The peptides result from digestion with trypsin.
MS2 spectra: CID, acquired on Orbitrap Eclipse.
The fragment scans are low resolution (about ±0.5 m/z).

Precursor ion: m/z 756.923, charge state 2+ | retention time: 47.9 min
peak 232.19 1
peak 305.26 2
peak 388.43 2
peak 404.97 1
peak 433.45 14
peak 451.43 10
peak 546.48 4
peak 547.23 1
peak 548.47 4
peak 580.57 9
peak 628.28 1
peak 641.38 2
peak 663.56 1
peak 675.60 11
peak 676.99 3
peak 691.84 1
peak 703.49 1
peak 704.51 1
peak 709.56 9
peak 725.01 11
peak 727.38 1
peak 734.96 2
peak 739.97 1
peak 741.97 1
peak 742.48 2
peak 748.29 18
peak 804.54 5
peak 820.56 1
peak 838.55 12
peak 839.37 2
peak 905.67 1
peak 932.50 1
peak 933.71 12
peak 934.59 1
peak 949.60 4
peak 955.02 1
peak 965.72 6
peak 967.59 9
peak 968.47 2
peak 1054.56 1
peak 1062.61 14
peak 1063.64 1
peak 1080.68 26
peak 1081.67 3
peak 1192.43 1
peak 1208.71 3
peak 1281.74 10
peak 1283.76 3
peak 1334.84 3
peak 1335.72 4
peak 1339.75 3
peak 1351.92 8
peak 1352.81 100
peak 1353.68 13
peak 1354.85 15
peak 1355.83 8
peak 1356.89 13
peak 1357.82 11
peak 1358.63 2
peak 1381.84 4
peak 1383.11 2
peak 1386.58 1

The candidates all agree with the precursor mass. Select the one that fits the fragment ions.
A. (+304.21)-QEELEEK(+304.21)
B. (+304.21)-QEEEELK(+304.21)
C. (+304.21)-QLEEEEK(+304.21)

C, which is (+304.21)-QLEEEEK(+304.21). Ion matches (b and y): 9 for A, 7 for B and 12 for C.

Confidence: 0.99
Assignments: 433.45: b1 or y1-H2O, 451.43: y1, 546.48: b2, 580.57: y2, 675.60: b3, 709.56: y3, 748.29: prec-H2O^2, 804.54: b4, 838.55: y4, 839.37: y4 13C, 933.71: b5, 934.59: b5 13C, 949.60: y5-H2O, 967.59: y5, 968.47: y5 13C, 1062.61: b6, 1080.68: y6, 1081.67: y6 13C